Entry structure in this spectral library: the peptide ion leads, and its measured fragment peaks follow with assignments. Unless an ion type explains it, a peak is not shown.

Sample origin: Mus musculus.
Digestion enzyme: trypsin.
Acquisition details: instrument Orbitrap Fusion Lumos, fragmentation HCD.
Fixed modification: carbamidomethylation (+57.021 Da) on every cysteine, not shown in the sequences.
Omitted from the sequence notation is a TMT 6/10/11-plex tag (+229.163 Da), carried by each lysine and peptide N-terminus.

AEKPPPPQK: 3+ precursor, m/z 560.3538
230.170 999 cleaved tag
273.213 80 a1
301.207 70 b1
349.725 70 y4²⁺
376.276 254 y1
394.258 239 b3²⁺
402.256 59 a2
430.250 76 b2
442.784 270 b4²⁺
504.335 63 y2
601.388 309 y3
698.441 330 y4
787.511 60 b3
795.495 182 y5
892.549 166 y6
1078.658 65 b6
Match probability: 99%

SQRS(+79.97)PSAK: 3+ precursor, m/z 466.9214
112.087 222 immonium R-NH3
230.170 999 cleaved tag
301.185 276 b3²⁺
317.203 136 b1
335.696 622 b4-H3PO4²⁺
376.276 424 y1
384.684 107 b4²⁺
434.264 630 parent-H3PO4³⁺
445.262 150 b2
447.314 270 y2
534.346 234 y3
631.399 520 y4
Match probability: 99%

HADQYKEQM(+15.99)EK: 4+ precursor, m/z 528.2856
136.076 315 immonium Y
184.118 93 b1²⁺
230.170 999 cleaved tag
277.151 410 b3²⁺
341.180 240 b4²⁺
367.229 402 b1
376.276 407 y1
401.230 148 b6³⁺
438.266 150 b2
487.308 181 y2-H2O
505.319 349 y2
553.293 513 b3
588.356 217 y3-CH4SO
601.342 132 b6²⁺
652.355 89 y3
665.863 170 b7²⁺
681.352 287 b4
Match probability: 99%

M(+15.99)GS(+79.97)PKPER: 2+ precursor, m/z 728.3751
175.119 429 y1
230.170 378 cleaved tag
401.215 321 y3
503.249 294 b3-H3PO4
679.387 705 parent-H3PO4²⁺
696.376 284 parent-CH4SO²⁺
855.525 999 y5
981.568 141 y7-H3PO4
Match probability: 99%

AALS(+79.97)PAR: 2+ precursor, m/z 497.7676
112.087 50 immonium R-NH3
158.093 63 y1-NH3
175.119 304 y1
229.130 38 y2-NH3
230.170 460 cleaved tag
273.213 80 a1
301.208 120 b1
326.183 52 y3-NH3
343.209 208 y3
344.250 60 a2
372.245 198 b2
448.780 999 parent-H3PO4²⁺
485.329 81 b3
554.350 255 b4-H3PO4
596.352 62 y6-H3PO4
651.403 68 b5-H3PO4
722.440 58 b6-H3PO4
Match probability: 99%

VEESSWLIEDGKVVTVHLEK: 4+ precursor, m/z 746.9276
110.071 592 immonium H
159.092 687 immonium W
230.170 951 cleaved tag
329.239 177 b1
376.276 781 y1
378.235 339 y4²⁺
458.282 213 b2
505.319 852 y2
587.325 242 b3
618.403 999 y3
674.357 262 b4
733.395 135 a5
743.378 367 b5-H2O
755.462 508 y4
761.389 951 b5
784.502 295 y10²⁺
842.015 155 y11²⁺
854.530 155 y5
906.536 318 y12²⁺
916.497 370 b12²⁺
919.472 259 a6
929.457 244 b6-H2O
947.468 795 b6
955.579 222 y6
963.078 259 y13²⁺
966.031 228 b13²⁺
1015.565 184 b14²⁺
1057.085 189 b15-H2O²⁺
1057.586 305 b15-H2O²⁺ 13C
1060.552 675 b7
1066.088 259 b15²⁺
1173.636 148 b8
1417.708 147 b10
Match probability: 99%